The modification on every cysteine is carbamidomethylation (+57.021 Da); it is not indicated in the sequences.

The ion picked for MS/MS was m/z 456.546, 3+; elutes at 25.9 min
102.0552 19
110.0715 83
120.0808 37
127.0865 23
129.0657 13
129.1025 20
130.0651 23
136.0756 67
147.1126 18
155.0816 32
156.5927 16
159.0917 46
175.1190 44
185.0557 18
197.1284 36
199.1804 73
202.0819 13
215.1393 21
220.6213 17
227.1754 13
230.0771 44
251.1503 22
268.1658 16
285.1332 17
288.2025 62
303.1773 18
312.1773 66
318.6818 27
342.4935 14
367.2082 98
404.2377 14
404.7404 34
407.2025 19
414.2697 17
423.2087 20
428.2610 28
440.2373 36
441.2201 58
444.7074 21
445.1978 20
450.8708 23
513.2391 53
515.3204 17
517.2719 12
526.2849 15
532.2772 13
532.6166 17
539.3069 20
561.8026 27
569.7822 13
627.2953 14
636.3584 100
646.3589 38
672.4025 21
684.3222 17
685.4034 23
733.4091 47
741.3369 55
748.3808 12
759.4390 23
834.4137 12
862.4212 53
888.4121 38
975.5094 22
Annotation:
ion	m/z
y_1 +R	175.12
y_2 +H	312.18
y_2^2	156.59
y_3 +E	441.22
y_7	888.41
y_7^2	444.71
y_8^2 +H	513.24
y_8^3	342.49
y_9^2 +L	569.78
b_2 +DN	230.08
b_5 +LHF	627.30
b_7 +GG	741.34
y_3-H2O	423.21
a_2	202.08
p-NH3^3	450.87
Imm-E	102.06
Imm-H	110.07
Imm-F	120.08
Imm-W	159.09
Possible identities:
1. DNLHFGGWEHR 99%
Mods: none; Monoisotopic mass: 1366.6167 Da; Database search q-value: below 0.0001; Source protein: Glucosidase II subunit alpha (NEZAVI_LOCUS6375, A0A9P0H6F1); Neutral mass: 1366.616 Da
Likely interfering peptide: GPLMTPIGK (2+, m/z 457.26): y_1 147.11, b_2 155.08, b_3 268.17, y_4 414.27, y_5 515.32, y_6 646.36, y_7 759.44

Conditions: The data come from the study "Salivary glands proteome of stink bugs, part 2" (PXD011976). The sample comes from Nezara viridula. Recorded for this sample: material: salivary glands; sex and stage: mature female; extract: soluble protein extract, trypsin digest. Protein cleavage by trypsin. The instrument in this experiment was Q Exactive Plus.